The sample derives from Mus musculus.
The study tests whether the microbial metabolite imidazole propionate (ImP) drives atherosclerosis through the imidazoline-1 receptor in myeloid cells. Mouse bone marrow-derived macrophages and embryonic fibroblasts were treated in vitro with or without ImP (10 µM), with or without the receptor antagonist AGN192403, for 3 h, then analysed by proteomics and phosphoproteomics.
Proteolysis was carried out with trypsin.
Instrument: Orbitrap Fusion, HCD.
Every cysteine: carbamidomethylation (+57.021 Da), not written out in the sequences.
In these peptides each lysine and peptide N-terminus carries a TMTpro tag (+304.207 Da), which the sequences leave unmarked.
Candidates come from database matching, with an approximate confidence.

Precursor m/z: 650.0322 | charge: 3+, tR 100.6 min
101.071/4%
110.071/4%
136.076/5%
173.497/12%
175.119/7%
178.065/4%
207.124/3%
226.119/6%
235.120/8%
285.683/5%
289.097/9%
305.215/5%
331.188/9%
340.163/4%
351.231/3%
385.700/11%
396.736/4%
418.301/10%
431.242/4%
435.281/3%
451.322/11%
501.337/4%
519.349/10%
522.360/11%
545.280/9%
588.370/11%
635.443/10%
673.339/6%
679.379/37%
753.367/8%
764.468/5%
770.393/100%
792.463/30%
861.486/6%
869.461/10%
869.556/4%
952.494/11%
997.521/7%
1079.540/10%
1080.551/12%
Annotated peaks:
  451.322 y(1) +K
  522.360 y(2) +A
  635.443 y(3) +L
  869.556 y(5) +PH
  435.281 y(5)(2+)
  1079.540 b(7)
  110.071 imm(H)
  305.215 tag ion
Call: VDCLGTEPHLAK - 90%
Chemical formula: C73[13C]14H144N18[15N]4O25S
Backbone bonds with an ion: 4 of 11
Protein match: Lysyl oxidase homolog 4 (Loxl4, Q924C6)
Protein positions: 250-261
Taxon: Mus musculus
Residues the ladder does not order: V1-E7, P8-H9
Likely interfering peptide: ITCLCQVPQNAANR, 3+, precursor 650.34. Ions: y(1) 175.119, b(2) 519.349, y(5) 545.280, y(6) 673.339, b(3) 679.379, y(7) 770.393, b(4) 792.463, y(8) 869.461, b(5) 952.494, y(9) 997.521, b(6) 1080.551